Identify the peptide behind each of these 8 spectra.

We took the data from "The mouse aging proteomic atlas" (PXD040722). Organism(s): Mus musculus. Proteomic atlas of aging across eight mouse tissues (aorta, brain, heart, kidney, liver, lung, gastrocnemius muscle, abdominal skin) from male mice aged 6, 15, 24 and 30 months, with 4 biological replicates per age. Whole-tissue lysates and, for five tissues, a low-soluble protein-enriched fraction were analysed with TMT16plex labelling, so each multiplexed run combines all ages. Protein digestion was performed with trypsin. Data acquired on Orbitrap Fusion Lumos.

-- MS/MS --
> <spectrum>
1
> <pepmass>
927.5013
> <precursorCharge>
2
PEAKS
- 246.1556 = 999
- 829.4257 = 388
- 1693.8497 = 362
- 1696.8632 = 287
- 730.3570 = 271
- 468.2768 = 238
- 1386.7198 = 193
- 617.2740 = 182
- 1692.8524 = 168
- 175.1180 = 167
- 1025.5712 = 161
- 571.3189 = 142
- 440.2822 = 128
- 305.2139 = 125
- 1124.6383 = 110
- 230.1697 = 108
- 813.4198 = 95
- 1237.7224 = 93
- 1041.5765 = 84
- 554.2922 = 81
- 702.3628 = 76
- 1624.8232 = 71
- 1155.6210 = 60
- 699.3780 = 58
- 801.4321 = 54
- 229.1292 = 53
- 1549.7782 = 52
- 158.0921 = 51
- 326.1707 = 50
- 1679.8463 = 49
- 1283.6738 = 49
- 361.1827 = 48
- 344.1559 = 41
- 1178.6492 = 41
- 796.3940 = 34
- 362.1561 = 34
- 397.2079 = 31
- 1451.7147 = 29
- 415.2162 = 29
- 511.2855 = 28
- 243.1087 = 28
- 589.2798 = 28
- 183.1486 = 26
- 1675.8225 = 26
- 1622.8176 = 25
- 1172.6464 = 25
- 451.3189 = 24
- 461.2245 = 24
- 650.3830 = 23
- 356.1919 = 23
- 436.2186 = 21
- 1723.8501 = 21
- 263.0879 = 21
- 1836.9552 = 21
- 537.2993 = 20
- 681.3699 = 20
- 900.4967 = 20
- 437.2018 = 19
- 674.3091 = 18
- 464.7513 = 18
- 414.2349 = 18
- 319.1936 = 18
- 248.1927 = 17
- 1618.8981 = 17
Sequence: [+304.2071]-YC[+45.9877]LVVLNQPLDAR
Confidence: probable
Species: Mus musculus
Identified fragments: 158.0921 -> y1-NH3; 175.1180 -> y1; 229.1292 -> y2-NH3; 243.1087 -> internal NQ; 246.1556 -> y2; 263.0879 -> internal C[+45.9877]L; 305.2139 -> tag ion; 326.1707 -> internal PLD; 344.1559 -> y3-NH3; 356.1919 -> internal LNQ; 361.1827 -> y3; 362.1561 -> internal C[+45.9877]LV; 397.2079 -> internal PLDA; 440.2822 -> a1; 461.2245 -> internal C[+45.9877]LVV; 468.2768 -> b1; 554.2922 -> y5-NH3; 571.3189 -> y5; 589.2798 -> a2; 617.2740 -> b2; 681.3699 -> y6-H2O; 699.3780 -> y6; 702.3628 -> a3; 730.3570 -> b3; 796.3940 -> y7-NH3; 801.4321 -> a4; 813.4198 -> y7; 829.4257 -> b4; 1025.5712 -> y9; 1041.5765 -> b6; 1124.6383 -> y10; 1155.6210 -> b7; 1237.7224 -> y11; 1283.6738 -> b8; 1386.7198 -> y12

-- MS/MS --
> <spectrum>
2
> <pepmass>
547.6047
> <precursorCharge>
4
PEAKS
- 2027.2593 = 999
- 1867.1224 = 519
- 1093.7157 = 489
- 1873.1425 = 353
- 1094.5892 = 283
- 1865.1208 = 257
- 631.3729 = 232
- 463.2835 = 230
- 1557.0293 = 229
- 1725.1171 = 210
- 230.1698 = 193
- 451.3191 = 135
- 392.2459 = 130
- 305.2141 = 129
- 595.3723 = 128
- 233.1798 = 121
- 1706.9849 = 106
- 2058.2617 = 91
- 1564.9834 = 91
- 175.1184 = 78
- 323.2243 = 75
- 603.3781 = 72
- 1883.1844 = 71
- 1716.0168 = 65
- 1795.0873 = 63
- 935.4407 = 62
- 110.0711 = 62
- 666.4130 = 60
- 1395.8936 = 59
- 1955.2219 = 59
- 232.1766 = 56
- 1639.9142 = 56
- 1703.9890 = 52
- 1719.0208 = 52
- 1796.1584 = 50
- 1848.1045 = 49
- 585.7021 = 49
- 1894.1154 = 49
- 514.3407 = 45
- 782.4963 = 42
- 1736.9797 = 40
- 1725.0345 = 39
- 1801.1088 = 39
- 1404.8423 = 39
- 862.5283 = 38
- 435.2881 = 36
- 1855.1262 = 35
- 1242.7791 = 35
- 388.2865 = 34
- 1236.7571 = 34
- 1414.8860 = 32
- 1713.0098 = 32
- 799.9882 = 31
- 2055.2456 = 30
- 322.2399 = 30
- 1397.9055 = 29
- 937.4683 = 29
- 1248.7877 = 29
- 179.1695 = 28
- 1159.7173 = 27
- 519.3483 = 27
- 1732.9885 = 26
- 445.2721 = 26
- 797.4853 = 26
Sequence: (tmtpro)-SAPAPK(tmtpro)K(tmtpro)GSK(tmtpro)
Confidence: confident
Modifications: a TMTpro tag on the N-terminus, a TMTpro tag on K6, a TMTpro tag on K7 and a TMTpro tag on K10 | Formula: C74[13C]28H175N17[15N]8O25 | Monoisotopic mass: 2186.3893 Da | Stretches of unproven order: P3-A4, P5-K6, G8-S9
Identified fragments: 305.2141 -> tag ion; 392.2459 -> b1; 435.2881 -> a2; 445.2721 -> b2-H2O; 451.3191 -> y1; 463.2835 -> b2; 514.3407 -> y4++; 595.3723 -> y3; 603.3781 -> a4; 631.3729 -> b4; 1557.0293 -> y6; 1725.1171 -> y8; 1796.1584 -> y9

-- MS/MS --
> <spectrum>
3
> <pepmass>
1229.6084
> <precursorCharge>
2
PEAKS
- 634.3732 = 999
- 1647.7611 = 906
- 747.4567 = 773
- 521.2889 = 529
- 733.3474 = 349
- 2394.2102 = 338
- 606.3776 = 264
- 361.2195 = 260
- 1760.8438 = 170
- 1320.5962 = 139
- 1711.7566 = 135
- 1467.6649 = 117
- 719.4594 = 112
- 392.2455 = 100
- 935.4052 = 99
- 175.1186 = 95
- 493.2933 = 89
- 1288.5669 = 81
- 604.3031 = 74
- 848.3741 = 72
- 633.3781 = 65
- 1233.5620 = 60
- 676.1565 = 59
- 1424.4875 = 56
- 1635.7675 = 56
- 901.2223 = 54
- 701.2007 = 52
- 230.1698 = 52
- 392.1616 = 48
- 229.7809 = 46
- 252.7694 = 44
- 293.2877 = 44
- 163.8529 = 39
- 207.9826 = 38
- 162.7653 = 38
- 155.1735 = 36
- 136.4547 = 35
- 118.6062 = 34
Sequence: (tmtpro)-SEIIPM(ox)FSNLASDEQDSVR
Confidence: confident
Modifications: a TMTpro tag on the N-terminus and oxidation on M6 | Formula: C98[13C]7H169N25[15N]2O38S | Monoisotopic mass: 2457.2018 Da | Species: Mus musculus | Stretches of unproven order: P5-M6, N9-A11, Q15-D16, S17-V18
Identified fragments: 175.1186 -> y1; 361.2195 -> y3; 392.1616 -> internal PM(ox)F; 392.2455 -> b1; 493.2933 -> a2; 521.2889 -> b2; 604.3031 -> y5; 606.3776 -> a3; 634.3732 -> b3; 719.4594 -> a4; 733.3474 -> y6; 747.4567 -> b4; 848.3741 -> y7; 935.4052 -> y8; 1233.5620 -> y11; 1320.5962 -> y12; 1467.6649 -> y13; 1647.7611 -> y15-CH4SO; 1711.7566 -> y15; 1760.8438 -> y16-CH4SO

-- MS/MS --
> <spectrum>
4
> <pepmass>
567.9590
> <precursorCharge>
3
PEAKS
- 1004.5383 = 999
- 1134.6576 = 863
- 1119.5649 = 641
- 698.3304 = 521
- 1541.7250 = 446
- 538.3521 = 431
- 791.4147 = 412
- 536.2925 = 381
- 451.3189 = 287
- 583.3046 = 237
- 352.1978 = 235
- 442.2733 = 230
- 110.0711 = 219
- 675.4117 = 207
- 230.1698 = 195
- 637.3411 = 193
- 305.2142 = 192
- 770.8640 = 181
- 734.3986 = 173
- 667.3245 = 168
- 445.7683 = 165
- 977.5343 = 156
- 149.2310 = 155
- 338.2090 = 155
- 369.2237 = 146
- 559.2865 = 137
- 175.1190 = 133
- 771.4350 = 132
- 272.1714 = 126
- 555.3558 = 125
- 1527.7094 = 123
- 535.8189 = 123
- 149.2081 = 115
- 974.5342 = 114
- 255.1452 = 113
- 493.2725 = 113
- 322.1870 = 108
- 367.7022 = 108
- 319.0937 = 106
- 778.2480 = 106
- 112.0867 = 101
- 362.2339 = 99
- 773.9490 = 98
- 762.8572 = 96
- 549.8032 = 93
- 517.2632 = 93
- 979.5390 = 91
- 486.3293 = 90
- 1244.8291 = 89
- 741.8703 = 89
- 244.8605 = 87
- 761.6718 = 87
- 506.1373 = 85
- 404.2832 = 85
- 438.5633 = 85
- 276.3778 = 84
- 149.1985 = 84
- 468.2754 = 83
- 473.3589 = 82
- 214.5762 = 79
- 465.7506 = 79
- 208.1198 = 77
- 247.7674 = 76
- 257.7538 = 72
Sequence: (tmtpro)-YDDGRGPPGNPPR
Confidence: confident
Modifications: a TMTpro tag on the N-terminus | Formula: C67[13C]7H113N21[15N]2O23 | Monoisotopic mass: 1700.8555 Da | Species: Mus musculus | Stretches of unproven order: G4-R5, P8-N10
Identified fragments: 112.0867 -> imm. R-NH3; 175.1190 -> y1; 255.1452 -> y2-NH3; 272.1714 -> y2; 305.2142 -> tag ion; 352.1978 -> y3-NH3; 367.7022 -> y7++; 369.2237 -> y3; 465.7506 -> y9-NH3++; 468.2754 -> b1; 583.3046 -> b2; 637.3411 -> y6; 667.3245 -> b10++; 698.3304 -> b3; 734.3986 -> y7; 791.4147 -> y8; 1004.5383 -> y10; 1119.5649 -> y11

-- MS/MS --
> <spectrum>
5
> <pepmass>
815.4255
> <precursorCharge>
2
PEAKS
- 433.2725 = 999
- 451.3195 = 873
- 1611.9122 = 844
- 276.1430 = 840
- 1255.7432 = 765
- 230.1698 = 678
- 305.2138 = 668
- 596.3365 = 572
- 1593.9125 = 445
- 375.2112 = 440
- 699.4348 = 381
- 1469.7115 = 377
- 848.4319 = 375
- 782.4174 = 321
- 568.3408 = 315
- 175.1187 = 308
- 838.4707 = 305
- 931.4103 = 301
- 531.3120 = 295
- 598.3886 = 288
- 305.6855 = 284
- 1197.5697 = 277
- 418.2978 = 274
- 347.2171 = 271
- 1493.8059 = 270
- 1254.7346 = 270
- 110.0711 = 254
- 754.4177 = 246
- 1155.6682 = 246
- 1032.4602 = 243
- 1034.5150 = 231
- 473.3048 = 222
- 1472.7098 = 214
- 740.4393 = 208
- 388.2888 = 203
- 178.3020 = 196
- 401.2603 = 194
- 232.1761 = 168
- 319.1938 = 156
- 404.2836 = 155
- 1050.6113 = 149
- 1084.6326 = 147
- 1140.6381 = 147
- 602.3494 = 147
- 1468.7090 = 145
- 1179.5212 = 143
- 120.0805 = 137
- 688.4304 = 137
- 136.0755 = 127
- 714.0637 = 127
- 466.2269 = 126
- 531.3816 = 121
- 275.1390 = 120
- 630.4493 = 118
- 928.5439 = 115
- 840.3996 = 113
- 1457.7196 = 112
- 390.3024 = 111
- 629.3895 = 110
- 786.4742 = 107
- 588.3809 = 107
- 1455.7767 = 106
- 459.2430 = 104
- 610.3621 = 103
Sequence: [+304.2071]-QYWC[+45.9877]TFK[+304.2071]
Confidence: probable
Species: Mus musculus
Identified fragments: 120.0805 -> imm. F; 136.0755 -> imm. Y; 305.2138 -> tag ion; 433.2725 -> b1; 451.3195 -> y1; 568.3408 -> a2; 596.3365 -> b2; 598.3886 -> y2; 699.4348 -> y3; 754.4177 -> a3; 782.4174 -> b3; 848.4319 -> y4; 931.4103 -> b4; 1032.4602 -> b5; 1034.5150 -> y5; 1179.5212 -> b6; 1197.5697 -> y6

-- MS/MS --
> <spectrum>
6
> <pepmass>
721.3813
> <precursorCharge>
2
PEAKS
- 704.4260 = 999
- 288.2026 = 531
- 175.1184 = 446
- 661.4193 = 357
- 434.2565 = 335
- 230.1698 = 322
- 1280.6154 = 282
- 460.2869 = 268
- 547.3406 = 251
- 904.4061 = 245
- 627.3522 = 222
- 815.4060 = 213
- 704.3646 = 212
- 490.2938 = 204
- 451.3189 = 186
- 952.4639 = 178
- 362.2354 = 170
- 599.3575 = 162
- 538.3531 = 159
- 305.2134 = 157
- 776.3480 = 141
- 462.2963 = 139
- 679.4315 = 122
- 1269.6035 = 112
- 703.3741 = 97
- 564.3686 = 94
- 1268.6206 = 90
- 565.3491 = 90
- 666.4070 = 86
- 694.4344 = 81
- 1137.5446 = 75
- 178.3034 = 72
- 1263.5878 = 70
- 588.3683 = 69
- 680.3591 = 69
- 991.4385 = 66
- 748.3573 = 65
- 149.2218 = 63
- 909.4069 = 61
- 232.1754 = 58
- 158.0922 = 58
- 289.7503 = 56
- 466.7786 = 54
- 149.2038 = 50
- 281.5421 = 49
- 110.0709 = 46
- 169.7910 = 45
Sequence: [+304.2071]-GQHC[+45.9877]QSK[+304.2071]
Confidence: probable
Species: Mus musculus
Identified fragments: 110.0709 -> imm. H; 305.2134 -> tag ion; 362.2354 -> b1; 451.3189 -> y1; 462.2963 -> a2; 490.2938 -> b2; 538.3531 -> y2; 599.3575 -> a3; 627.3522 -> b3; 666.4070 -> y3; 748.3573 -> a4; 776.3480 -> b4; 815.4060 -> y4; 904.4061 -> b5; 952.4639 -> y5; 991.4385 -> b6

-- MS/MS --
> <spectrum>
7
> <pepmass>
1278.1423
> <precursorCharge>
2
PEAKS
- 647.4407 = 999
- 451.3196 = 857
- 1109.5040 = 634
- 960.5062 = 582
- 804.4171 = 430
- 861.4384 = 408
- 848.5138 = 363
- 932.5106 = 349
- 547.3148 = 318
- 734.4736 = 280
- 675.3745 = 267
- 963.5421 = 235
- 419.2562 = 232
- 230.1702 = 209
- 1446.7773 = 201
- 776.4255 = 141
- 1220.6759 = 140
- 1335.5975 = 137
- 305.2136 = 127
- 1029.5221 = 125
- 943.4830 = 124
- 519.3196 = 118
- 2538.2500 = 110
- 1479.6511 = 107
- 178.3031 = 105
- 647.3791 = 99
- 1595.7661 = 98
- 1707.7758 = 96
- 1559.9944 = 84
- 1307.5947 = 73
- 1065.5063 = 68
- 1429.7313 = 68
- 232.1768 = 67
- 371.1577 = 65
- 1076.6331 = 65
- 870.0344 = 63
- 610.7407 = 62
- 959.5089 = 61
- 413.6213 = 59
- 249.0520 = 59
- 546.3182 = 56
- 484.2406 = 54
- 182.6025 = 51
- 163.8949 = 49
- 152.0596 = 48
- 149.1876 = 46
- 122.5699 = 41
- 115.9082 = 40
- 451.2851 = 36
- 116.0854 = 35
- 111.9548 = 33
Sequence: [+304.2071]-NQQEGVC[+45.9877]PEGSIDNSPVK[+304.2071]
Confidence: probable
Species: Mus musculus
Identified fragments: 305.2136 -> tag ion; 371.1577 -> internal PEGS; 419.2562 -> b1; 451.3196 -> y1; 484.2406 -> internal PEGSI; 519.3196 -> a2; 547.3148 -> b2; 647.3791 -> a3; 647.4407 -> y3; 675.3745 -> b3; 734.4736 -> y4; 776.4255 -> a4; 804.4171 -> b4; 848.5138 -> y5; 861.4384 -> b5; 932.5106 -> a6; 943.4830 -> b6-NH3; 960.5062 -> b6; 963.5421 -> y6; 1076.6331 -> y7; 1109.5040 -> b7; 1220.6759 -> y9; 1307.5947 -> a9; 1335.5975 -> b9; 1446.7773 -> y11; 1479.6511 -> b11; 1595.7661 -> y12; 1707.7758 -> b13

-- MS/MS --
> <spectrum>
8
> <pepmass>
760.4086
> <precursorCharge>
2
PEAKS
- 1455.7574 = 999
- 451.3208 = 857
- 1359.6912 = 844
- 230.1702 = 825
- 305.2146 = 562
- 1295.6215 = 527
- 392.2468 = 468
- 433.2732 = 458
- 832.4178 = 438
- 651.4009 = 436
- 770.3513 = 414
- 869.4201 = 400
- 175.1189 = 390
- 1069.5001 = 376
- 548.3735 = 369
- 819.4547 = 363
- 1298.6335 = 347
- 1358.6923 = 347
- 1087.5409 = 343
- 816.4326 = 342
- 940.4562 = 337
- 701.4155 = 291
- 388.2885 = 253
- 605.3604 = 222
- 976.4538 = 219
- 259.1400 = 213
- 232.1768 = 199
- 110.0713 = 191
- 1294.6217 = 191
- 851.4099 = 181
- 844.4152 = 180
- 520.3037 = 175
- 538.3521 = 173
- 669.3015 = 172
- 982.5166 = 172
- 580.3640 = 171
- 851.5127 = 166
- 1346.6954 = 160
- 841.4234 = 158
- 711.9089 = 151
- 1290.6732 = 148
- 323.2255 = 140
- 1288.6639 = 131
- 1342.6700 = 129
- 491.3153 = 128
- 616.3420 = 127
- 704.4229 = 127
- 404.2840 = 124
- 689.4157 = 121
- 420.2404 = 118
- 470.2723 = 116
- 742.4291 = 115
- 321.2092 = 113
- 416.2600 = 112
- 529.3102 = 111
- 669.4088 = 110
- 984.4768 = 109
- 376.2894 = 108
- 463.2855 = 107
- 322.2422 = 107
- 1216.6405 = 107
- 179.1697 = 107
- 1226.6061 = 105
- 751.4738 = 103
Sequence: [+304.2071]-QSC[+45.9877]TVAEK[+304.2071]
Confidence: probable
Species: Mus musculus
Identified fragments: 305.2146 -> tag ion; 433.2732 -> b1; 451.3208 -> y1; 520.3037 -> b2; 580.3640 -> y2; 651.4009 -> y3; 669.3015 -> b3; 770.3513 -> b4; 841.4234 -> a5; 851.4099 -> b5-H2O; 851.5127 -> y5; 869.4201 -> b5; 940.4562 -> b6; 1069.5001 -> b7; 1087.5409 -> y7